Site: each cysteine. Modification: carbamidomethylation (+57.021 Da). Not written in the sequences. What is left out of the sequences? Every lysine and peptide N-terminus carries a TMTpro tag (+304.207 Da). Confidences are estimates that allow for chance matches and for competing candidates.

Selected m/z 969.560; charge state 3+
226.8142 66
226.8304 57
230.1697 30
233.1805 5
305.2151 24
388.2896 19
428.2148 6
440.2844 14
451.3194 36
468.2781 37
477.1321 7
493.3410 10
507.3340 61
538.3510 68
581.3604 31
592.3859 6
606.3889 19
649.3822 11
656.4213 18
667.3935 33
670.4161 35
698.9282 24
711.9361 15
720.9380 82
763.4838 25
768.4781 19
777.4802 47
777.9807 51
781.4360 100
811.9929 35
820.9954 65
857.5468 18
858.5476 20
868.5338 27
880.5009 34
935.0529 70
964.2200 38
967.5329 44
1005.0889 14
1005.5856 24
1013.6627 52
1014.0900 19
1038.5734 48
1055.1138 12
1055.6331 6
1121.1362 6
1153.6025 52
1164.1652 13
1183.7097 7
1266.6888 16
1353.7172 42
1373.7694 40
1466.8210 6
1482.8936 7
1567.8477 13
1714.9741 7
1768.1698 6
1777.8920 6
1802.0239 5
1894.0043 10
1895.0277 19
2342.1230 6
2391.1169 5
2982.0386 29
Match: YIKPTQTISIDASVNESK, almost certain
Modified residues: only the fixed ones
Measured neutral mass: 2905.658 Da
Identified fragments:
305.2151	whole tag
428.2148	int. PTQT
440.2844	a1
451.3194	y1
468.2781	b1
507.3340	b3++
538.3510	y2
581.3604	b2
606.3889	b5++
649.3822	y3-H2O
667.3935	y3
670.4161	b6++
711.9361	b7-H2O++
720.9380	b7++
768.4781	b8-H2O++
777.4802	b8++
777.9807	b8++ iso1
781.4360	y4
811.9929	b9-H2O++
820.9954	b9++
868.5338	b10-H2O++
880.5009	y5
935.0529	b11++
967.5329	y6
1005.0889	b13-H2O++
1005.5856	b13-H2O++ iso1
1013.6627	b3
1014.0900	b13++
1038.5734	y7
1055.1138	b14-NH3++
1153.6025	y8
1266.6888	y9
1353.7172	y10
1567.8477	y12
1894.0043	y15

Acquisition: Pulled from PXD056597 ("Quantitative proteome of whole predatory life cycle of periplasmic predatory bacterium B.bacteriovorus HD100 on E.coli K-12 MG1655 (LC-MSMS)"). The sample material stems from Bdellovibrio bacteriovorus HD100. Conditions of this sample: strain: HD100 and K-12 MG1655; material: cell pellet; genotype: wild type; medium: Ca/HEPES buffer. Digest: trypsin. Instrument for these spectra: Orbitrap Fusion Lumos.